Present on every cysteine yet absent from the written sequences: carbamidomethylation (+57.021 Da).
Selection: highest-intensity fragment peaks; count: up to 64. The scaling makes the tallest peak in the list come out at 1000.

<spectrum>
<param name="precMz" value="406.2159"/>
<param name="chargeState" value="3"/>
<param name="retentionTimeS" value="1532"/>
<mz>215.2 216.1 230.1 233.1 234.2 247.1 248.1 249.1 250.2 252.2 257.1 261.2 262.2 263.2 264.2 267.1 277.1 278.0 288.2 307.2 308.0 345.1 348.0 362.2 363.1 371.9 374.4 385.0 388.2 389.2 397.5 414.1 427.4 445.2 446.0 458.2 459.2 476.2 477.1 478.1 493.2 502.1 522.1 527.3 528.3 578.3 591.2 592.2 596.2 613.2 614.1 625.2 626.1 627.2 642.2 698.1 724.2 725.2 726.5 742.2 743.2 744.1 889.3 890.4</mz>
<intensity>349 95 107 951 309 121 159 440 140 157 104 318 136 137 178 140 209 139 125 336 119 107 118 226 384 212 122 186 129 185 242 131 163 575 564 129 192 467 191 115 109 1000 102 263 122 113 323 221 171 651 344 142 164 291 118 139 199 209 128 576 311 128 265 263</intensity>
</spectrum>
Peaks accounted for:
248.1,y(2) +TK
362.2,y(3) +N
476.2,y(4) +N
613.2,y(5) +H
307.2,y(5)++
742.2,y(6) +E
371.9,y(6)++
889.3,y(7) +F
445.2,y(7)++
502.1,y(8)++ +L
215.2,b(2) +TI
345.1,y(3)-NH3
459.2,y(4)-NH3
477.1,y(4) 13C
614.1,y(5) 13C
743.2,y(6) 13C
Leading candidate: TILFEHNNTK
Estimated confidence: near certain, 99%
PTMs: none | Elemental formula: C54H85N15O17 | Share of listed intensity explained: 38% | Bonds covered: 7 of 9 | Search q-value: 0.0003 | Source protein: Polyketide synthase PksR (pksR, O31784) | Protein positions: 433-442 | Taxon: Bacillus subtilis | Precursor neutral mass: 1215.626 Da | Residues the ladder does not order: T1-I2, T9-K10

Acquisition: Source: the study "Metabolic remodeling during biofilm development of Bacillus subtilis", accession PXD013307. The sample under study is from Bacillus subtilis subsp. subtilis NCIB 3610 = ATCC 6051 = DSM 10. Recorded for this sample: strain: NCIB 3610; material: pellicle biofilm cells; time: 28 h. Proteins were proteolysed with trypsin. Tandem mass spectra were obtained by HCD. Fragment masses are of low resolution, good to about 0.5 m/z.